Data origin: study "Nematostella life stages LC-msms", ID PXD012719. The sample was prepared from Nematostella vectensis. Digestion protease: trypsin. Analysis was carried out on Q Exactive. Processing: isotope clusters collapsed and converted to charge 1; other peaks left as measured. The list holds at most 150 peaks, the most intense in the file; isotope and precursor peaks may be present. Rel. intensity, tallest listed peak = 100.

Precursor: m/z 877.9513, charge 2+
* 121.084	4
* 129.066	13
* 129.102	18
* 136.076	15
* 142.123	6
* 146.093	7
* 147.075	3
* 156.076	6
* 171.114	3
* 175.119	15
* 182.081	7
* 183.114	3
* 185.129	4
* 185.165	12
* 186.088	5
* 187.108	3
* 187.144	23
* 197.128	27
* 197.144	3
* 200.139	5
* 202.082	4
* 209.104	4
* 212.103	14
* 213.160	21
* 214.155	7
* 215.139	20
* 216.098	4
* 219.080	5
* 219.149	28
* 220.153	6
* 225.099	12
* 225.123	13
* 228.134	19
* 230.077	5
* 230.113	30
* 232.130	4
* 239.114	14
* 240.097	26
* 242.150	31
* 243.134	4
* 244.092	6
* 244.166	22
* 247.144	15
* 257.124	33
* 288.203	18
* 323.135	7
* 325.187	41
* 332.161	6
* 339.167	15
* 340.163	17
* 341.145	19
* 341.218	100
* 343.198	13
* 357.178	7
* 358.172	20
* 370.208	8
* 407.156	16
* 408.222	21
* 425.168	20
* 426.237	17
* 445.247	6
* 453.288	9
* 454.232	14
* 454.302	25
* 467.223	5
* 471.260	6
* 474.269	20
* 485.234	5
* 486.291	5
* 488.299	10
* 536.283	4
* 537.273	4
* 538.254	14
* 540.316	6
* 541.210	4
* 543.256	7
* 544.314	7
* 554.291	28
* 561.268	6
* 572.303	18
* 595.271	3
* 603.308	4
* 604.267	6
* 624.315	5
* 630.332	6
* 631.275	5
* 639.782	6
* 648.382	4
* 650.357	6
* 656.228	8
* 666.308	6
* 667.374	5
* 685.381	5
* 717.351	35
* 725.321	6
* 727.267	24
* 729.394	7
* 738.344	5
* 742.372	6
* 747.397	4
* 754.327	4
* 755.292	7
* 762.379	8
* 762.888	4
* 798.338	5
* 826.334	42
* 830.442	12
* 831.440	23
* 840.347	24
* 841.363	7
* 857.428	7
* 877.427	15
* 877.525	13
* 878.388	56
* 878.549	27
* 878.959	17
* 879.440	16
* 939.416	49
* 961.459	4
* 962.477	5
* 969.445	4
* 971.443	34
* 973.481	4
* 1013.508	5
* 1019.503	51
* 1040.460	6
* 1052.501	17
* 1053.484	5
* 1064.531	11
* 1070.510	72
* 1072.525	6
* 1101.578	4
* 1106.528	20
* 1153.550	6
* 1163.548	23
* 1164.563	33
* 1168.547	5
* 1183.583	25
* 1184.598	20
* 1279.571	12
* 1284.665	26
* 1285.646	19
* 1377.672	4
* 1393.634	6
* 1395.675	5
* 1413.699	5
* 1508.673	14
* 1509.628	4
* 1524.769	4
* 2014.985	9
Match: LTQQTIVDNSDSHALI (possible) or ITQQTIVDNSDSHALI (possible)
Leucine and isoleucine cannot be told apart here.
Peak identities (best match): 453.29 [y4]; 540.32 [y5 +S]; 742.37 [y7 +SD]; 971.44 [y9 +DN]; 1070.51 [y10 +V]; 1183.58 [y11 +I]; 215.14 [b2 +LT]; 343.20 [b3 +Q]; 471.26 [b4 +Q]; 572.30 [b5 +T]; 685.38 [b6 +I]; 1052.50 [y10-H2O]; 1053.48 [y10-NH3]; 1395.68 [y13-NH3]; 762.38 [y14-NH3++]; 197.13 [b2-H2O]; 325.19 [b3-H2O]; 454.23 [b4-NH3]; 554.29 [b5-H2O]; 667.37 [b6-H2O]; 187.14 [a2]; 340.16 [int(TQQ-H2O)]; 358.17 [int(TQQ)]